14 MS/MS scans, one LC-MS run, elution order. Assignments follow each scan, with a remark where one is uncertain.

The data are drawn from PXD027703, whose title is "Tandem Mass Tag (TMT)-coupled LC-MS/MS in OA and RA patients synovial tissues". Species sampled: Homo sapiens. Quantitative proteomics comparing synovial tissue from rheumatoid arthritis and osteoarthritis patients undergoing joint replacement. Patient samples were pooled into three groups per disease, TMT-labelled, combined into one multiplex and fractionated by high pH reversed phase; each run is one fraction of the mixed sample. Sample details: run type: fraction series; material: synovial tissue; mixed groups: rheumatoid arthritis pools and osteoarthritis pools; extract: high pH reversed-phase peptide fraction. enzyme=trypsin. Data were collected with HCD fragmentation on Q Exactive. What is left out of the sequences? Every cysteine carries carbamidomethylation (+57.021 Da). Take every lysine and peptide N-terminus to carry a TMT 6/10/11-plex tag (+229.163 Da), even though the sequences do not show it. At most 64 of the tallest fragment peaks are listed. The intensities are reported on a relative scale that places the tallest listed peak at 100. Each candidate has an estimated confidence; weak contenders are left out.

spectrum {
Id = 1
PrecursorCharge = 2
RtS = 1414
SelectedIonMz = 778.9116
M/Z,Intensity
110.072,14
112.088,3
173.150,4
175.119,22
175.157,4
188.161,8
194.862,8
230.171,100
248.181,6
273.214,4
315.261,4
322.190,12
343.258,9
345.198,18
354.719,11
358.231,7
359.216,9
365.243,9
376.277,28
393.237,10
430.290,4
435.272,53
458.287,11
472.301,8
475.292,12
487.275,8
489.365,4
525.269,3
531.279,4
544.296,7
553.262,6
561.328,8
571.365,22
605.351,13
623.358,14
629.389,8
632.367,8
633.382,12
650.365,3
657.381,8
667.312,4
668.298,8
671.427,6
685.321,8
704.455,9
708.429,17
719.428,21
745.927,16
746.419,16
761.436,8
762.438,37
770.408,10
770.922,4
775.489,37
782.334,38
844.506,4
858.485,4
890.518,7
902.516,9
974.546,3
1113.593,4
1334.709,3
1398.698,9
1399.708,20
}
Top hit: YCNN[Deamidated]ATNLK (prob. 0.99)
Ions assigned: y1 at 376.277, y2 at 489.365, y4 at 704.455, y5 at 775.489, y6 at 890.518, b1 at 393.237, b2 at 553.262, b3 at 667.312, b4 at 782.334, a1 at 365.243, a2 at 525.269, parent-NH3 2+ at 770.408, tag ion at 230.171

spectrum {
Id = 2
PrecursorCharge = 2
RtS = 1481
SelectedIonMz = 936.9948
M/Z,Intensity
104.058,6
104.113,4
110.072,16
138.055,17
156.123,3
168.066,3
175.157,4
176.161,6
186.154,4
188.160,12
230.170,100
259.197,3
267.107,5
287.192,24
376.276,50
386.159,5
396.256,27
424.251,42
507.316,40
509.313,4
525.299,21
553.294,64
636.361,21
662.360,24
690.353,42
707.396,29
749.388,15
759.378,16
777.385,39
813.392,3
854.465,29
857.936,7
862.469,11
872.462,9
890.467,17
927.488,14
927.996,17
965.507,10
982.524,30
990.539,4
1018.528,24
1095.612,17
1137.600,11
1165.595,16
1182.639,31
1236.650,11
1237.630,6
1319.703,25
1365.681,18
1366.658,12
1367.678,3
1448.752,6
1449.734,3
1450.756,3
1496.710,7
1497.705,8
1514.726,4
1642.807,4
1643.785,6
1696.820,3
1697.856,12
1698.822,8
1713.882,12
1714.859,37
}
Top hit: GHEHSIQFAEMK at M+1 (prob. 0.99)
Ions assigned: y1 at 376.276, y2 at 507.316, y3 at 636.361, y4 at 707.396, y5 at 854.465, y6 at 982.524, y7 at 1095.612, y8 at 1182.639, y9 at 1319.703, y10 at 1448.752, b1 at 287.192, b2 at 424.251, b3 at 553.294, b4 at 690.353, b5 at 777.385, b6 at 890.467, b7 at 1018.528, b8 at 1165.595, b10 at 1365.681, b11 at 1496.710, b5-H2O at 759.378, b6-H2O at 872.462, a1 at 259.197, a2 at 396.256, a3 at 525.299, a4 at 662.360, a5 at 749.388, a6 at 862.469, a7 at 990.539, a8 at 1137.600, parent-H2O 2+ at 927.488, internal-HE at 267.107, imm H at 110.072, tag ion at 230.170, parent-H2O 2+ isotope at 927.996, b11 isotope at 1497.705

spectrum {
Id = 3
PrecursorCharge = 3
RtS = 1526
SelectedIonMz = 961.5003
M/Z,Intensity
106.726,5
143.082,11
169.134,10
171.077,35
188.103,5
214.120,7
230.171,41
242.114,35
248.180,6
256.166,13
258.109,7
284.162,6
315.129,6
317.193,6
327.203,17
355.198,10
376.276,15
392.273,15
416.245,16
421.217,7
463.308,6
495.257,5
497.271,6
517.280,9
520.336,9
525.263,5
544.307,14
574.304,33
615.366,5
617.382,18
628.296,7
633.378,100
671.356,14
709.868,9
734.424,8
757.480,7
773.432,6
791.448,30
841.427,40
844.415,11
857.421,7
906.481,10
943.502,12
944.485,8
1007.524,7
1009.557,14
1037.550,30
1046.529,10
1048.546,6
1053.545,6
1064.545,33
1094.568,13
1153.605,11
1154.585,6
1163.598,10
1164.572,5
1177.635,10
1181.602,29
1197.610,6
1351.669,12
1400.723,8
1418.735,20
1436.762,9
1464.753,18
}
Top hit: not identified

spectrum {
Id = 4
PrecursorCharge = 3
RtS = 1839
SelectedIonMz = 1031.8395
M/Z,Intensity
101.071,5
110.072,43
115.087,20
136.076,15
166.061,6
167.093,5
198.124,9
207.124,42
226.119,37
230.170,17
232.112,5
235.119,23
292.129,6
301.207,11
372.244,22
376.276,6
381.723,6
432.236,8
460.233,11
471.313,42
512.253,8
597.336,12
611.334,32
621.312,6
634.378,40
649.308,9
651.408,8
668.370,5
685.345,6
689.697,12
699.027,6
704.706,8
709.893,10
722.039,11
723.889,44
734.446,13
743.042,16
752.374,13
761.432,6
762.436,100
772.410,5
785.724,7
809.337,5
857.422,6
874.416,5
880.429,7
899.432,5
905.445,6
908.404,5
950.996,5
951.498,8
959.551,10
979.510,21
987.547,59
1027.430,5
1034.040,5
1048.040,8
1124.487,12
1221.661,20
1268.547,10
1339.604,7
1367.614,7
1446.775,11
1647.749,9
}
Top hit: AAVYQPQPHPQPPPYGHCVTDSGVVY (prob. 0.90)
Ions assigned: y15 at 1647.749, b1 at 301.207, b2 at 372.244, b3 at 471.313, b4 at 634.378, b5 at 762.436, b7 at 987.547, b9 at 1221.661, b9 2+ at 611.334, b11 at 1446.775, b11 2+ at 723.889, b12 2+ at 772.410, b15 2+ at 950.996, b16 2+ at 979.510, b17 2+ at 1048.040, a7 at 959.551, internal-QP-CO at 198.124, internal-PH-CO at 207.124, internal-QP at 226.119, internal-PH at 235.119, internal-YQ at 292.129, internal-PQPH at 460.233, internal-PPPYG at 512.253, internal-PPPYGH at 649.308, internal-PQPHPQ at 685.345, imm Q at 101.071, imm H at 110.072, imm Y at 136.076, tag ion at 230.170, b15 2+ isotope at 951.498

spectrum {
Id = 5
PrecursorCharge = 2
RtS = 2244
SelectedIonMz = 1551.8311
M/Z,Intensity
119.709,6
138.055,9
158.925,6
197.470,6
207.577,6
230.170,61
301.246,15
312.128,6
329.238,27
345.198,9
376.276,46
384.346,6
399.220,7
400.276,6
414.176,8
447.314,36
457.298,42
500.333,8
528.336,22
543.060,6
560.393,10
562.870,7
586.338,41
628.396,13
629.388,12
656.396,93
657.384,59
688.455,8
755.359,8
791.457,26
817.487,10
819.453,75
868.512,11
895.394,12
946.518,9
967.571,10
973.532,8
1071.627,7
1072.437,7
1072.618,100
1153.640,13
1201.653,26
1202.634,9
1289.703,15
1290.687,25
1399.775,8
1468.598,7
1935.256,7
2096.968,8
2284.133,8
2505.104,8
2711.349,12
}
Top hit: VQAQYPGVCINNEVVEPSAEQIAK at M+1 (prob. 0.95)
Ions assigned: y1 at 376.276, y2 at 447.314, y3 at 560.393, y4 at 688.455, y5 at 817.487, y9 at 1201.653, y11 at 1399.775, b1 at 329.238, b2 at 457.298, b3 at 528.336, b4 at 656.396, b5 at 819.453, b7 at 973.532, b8 at 1072.618, a1 at 301.246, a3 at 500.333, a4 at 628.396, a5 at 791.457, tag ion at 230.170

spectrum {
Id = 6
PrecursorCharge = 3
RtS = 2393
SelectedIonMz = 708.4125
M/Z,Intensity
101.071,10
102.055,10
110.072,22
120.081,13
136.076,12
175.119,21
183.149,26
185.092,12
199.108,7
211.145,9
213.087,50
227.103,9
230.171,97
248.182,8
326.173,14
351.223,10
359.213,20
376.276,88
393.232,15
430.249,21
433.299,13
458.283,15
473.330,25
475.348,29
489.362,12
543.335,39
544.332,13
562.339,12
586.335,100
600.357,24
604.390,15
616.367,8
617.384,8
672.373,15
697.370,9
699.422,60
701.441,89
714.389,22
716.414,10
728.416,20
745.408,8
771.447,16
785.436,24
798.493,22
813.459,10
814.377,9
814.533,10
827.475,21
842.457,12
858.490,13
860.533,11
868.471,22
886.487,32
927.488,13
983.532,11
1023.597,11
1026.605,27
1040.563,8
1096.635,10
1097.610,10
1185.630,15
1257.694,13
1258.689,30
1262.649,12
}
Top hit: EAIGQGTPIPDLPEVK at M+1 (prob. 0.99)
Ions assigned: y1 at 376.276, y2 at 475.348, y3 at 604.390, y4 at 701.441, y4 2+ at 351.223, y5 at 814.533, y7 at 1026.605, b1 at 359.213, b2 at 430.249, b3 at 543.335, b4 at 600.357, b5 at 728.416, b6 at 785.436, b7 at 886.487, b8 at 983.532, b9 at 1096.635, b7-H2O at 868.471, a7 at 858.490, internal-IPD at 326.173, imm Q at 101.071, imm E at 102.055, tag ion at 230.171

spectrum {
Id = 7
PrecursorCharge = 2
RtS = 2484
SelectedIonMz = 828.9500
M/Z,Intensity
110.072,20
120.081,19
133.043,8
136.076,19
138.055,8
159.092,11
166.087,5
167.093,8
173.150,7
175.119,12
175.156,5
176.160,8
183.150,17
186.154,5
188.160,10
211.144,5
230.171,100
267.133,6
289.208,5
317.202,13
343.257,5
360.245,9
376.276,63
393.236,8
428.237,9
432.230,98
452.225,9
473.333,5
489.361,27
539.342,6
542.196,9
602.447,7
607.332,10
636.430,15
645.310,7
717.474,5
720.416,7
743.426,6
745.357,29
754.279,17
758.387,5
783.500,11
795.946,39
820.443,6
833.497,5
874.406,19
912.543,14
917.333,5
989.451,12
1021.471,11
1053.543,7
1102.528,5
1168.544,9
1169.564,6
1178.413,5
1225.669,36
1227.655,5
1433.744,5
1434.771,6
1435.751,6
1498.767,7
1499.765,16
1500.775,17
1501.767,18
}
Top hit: SDPTDEFFLK (prob. 0.99)
Ions assigned: y1 at 376.276, y2 at 489.361, y3 at 636.430, y4 at 783.500, y5 at 912.543, y8 at 1225.669, b1 at 317.202, b2 at 432.230, b5 at 745.357, b6 at 874.406, b7 at 1021.471, b8 at 1168.544, a1 at 289.208, parent-NH3 2+ at 820.443, imm F at 120.081, tag ion at 230.171

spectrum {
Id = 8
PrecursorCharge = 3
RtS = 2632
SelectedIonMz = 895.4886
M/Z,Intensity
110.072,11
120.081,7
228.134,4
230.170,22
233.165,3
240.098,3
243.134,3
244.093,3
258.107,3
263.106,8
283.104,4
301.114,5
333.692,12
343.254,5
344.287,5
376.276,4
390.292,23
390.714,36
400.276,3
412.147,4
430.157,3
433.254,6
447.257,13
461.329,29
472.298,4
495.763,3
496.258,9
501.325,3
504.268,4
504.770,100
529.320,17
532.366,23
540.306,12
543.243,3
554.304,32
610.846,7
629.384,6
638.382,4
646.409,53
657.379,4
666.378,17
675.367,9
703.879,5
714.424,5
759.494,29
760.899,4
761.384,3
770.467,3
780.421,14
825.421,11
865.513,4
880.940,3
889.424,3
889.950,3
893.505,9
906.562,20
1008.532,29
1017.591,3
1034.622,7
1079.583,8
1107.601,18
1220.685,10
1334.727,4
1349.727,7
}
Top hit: LGEHNIEVLEGNEQFINAAK at M+1 (prob. 0.75); alternatively none of these (prob. 0.25)
Ions assigned: y1 at 376.276, b1 at 343.254, b2 at 400.276, b3 at 529.320, b4 at 666.378, b4 2+ at 333.692, b5 at 780.421, b5 2+ at 390.714, b6 at 893.505, b6 2+ at 447.257, a3 at 501.325, a4 at 638.382, a6 at 865.513, internal-EGN-H2O at 283.104, internal-EGN at 301.114, internal-EGNE at 430.157, imm H at 110.072, imm F at 120.081, tag ion at 230.170

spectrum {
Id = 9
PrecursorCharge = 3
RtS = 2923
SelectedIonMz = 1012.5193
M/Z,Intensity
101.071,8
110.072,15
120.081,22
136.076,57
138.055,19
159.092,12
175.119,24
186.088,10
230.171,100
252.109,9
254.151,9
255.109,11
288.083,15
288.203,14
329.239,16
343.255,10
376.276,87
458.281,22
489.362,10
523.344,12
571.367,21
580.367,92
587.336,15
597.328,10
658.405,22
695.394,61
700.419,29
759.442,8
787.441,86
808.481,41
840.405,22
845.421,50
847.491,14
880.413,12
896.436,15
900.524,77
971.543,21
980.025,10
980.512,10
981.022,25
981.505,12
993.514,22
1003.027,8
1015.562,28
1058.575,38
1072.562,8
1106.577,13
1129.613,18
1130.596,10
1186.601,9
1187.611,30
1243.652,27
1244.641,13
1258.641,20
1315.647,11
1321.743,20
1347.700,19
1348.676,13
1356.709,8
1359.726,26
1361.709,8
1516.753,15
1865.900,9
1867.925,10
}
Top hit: VELSEIN[Deamidated]GDAGSNYINASYIDGFK (prob. 0.99)
Ions assigned: y1 at 376.276, y2 at 523.344, y3 at 580.367, y4 at 695.394, y5 at 808.481, y6 at 971.543, y7 at 1058.575, y8 at 1129.613, y9 at 1243.652, b1 at 329.239, b2 at 458.281, b3 at 571.367, b4 at 658.405, b5 at 787.441, b6 at 900.524, b7 at 1015.562, b9 at 1187.611, b10 at 1258.641, b11 at 1315.647, b13 at 1516.753, a5 at 759.442, internal-NA at 186.088, internal-N[Deamidated]GD at 288.083, imm F at 120.081, imm Y at 136.076, tag ion at 230.171

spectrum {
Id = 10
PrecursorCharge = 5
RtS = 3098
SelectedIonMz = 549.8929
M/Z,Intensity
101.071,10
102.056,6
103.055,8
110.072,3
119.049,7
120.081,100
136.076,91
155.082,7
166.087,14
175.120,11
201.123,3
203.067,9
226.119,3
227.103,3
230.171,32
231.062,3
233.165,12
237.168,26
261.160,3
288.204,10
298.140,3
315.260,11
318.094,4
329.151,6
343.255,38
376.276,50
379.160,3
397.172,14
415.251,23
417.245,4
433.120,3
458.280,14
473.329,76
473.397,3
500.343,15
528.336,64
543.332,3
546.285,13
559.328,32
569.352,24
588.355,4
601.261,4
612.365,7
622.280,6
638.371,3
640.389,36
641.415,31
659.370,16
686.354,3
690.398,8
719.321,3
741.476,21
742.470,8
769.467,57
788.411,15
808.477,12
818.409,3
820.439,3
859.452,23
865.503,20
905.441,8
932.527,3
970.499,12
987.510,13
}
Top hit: IPEAPAGPPSDFGLFLSDDDPK at M+2 (prob. 0.90)
Ions assigned: y1 at 376.276, y2 at 473.329, y2 2+ at 237.168, y3 at 588.355, y5 at 818.409, y6 at 905.441, b1 at 343.255, b3 at 569.352, b4 at 640.389, b6 at 808.477, b7 at 865.503, y4-NH3 at 686.354, a1 at 315.260, internal-PAG at 226.119, internal-PEA at 298.140, internal-SDD at 318.094, internal-PPSD at 397.172, internal-SDDD at 433.120, internal-PPSDFG at 601.261, imm E at 102.056, imm F at 120.081, tag ion at 230.171

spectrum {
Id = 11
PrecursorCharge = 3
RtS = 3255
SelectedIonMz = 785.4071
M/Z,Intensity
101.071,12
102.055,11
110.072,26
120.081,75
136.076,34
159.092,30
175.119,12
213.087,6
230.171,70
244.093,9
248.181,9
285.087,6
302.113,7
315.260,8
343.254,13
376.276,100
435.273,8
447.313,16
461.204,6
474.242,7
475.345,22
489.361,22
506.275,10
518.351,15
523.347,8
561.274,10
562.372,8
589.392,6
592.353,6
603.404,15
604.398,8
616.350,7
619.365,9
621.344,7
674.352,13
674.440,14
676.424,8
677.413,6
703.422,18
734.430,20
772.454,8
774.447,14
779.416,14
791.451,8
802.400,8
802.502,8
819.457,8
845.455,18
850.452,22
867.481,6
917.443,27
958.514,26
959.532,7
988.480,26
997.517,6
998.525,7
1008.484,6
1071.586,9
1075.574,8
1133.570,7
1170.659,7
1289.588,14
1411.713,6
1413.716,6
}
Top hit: EDSLQDAWDYVQAQVK at M+1 (prob. 0.99)
Ions assigned: y1 at 376.276, y2 at 475.345, y3 at 603.404, y4 at 674.440, y5 at 802.502, b2 at 474.242, b3 at 561.274, b4 at 674.352, b6 at 917.443, b7 at 988.480, b9 at 1289.588, imm Q at 101.071, imm E at 102.055, imm Y at 136.076, imm W at 159.092, tag ion at 230.171

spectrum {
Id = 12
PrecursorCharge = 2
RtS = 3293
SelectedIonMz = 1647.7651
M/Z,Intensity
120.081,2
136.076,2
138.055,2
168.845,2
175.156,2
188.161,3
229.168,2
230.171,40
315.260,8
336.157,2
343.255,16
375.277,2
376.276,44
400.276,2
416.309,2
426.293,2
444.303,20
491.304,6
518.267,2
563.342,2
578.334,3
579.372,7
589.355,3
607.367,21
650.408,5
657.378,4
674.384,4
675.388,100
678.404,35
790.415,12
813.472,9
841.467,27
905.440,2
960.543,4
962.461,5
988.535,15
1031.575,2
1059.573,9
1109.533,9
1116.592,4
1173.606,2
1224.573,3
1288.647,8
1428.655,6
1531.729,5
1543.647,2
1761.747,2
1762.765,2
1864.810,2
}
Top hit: LTYAYFAGGDAGDAFDGFDFGDDPSDK at M+2 (prob. 0.99)
Ions assigned: y1 at 376.276, y2 at 491.304, y3 at 578.334, y4 at 675.388, y5 at 790.415, y6 at 905.440, y7 at 962.461, y8 at 1109.533, y11 at 1428.655, b1 at 343.255, b2 at 444.303, b3 at 607.367, b4 at 678.404, b5 at 841.467, b6 at 988.535, b7 at 1059.573, b8 at 1116.592, b9 at 1173.606, b10 at 1288.647, b13 at 1531.729, y4-H2O at 657.378, b2-H2O at 426.293, b3-H2O at 589.355, a1 at 315.260, a2 at 416.309, a3 at 579.372, a4 at 650.408, a5 at 813.472, a6 at 960.543, a7 at 1031.575, internal-TYA at 336.157, imm F at 120.081, imm Y at 136.076, tag ion at 230.171

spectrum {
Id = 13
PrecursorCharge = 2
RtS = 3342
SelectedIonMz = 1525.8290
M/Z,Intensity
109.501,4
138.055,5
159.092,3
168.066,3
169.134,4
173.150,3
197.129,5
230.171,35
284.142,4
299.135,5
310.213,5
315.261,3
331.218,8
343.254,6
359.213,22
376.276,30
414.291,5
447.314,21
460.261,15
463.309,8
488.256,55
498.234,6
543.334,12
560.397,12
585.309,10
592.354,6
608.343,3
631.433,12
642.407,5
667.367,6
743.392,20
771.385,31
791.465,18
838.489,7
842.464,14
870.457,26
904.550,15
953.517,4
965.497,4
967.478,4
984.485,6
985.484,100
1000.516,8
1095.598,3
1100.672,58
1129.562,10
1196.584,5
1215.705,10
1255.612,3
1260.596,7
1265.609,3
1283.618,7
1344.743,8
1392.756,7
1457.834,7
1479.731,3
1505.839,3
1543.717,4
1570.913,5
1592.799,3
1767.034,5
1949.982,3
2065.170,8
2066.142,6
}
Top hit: EEPWVDPNSPVLLEDPVLCALAK at M+1 (prob. 0.99)
Ions assigned: y1 at 376.276, y2 at 447.314, y3 at 560.397, y4 at 631.433, y5 at 791.465, y6 at 904.550, y8 at 1100.672, y9 at 1215.705, y10 at 1344.743, y11 at 1457.834, y12 at 1570.913, y14 at 1767.034, y17 at 2065.170, b1 at 359.213, b2 at 488.256, b3 at 585.309, b4 at 771.385, b5 at 870.457, b6 at 985.484, b8 at 1196.584, b9 at 1283.618, b11 at 1479.731, b15 at 1949.982, b6-H2O at 967.478, b9-H2O at 1265.609, a1 at 331.218, a2 at 460.261, a4 at 743.392, a5 at 842.464, a9 at 1255.612, internal-PV-CO at 169.134, internal-PV at 197.129, internal-PW at 284.142, internal-PNS at 299.135, internal-PVL at 310.213, internal-PWVD at 498.234, internal-PNSPVL at 608.343, internal-PVLLED at 667.367, imm W at 159.092, tag ion at 230.171

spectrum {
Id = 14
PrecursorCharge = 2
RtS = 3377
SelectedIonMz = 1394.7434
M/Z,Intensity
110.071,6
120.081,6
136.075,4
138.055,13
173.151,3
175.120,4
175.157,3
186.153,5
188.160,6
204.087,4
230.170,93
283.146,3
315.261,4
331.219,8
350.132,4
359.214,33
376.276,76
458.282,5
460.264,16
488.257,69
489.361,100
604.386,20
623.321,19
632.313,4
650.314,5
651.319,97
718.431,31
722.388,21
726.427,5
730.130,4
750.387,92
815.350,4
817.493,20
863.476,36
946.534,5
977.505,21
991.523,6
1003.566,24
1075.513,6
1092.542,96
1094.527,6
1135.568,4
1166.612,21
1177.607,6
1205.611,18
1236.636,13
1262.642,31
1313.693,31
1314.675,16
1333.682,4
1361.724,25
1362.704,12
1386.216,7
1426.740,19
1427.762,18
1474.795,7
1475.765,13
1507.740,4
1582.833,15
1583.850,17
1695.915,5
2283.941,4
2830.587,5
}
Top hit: EEYVLNDIGVIFYGEVNDIK at M+1 (prob. 0.99)
Ions assigned: y1 at 376.276, y2 at 489.361, y3 at 604.386, y4 at 718.431, y5 at 817.493, y6 at 946.534, y7 at 1003.566, y8 at 1166.612, y9 at 1313.693, b1 at 359.214, b2 at 488.257, b3 at 651.319, b4 at 750.387, b5 at 863.476, b6 at 977.505, b7 at 1092.542, b8 at 1205.611, b9 at 1262.642, b10 at 1361.724, b11 at 1474.795, b7-NH3 at 1075.513, a1 at 331.219, a2 at 460.264, a3 at 623.321, a4 at 722.388, internal-YGE at 350.132, imm F at 120.081, imm Y at 136.075, tag ion at 230.170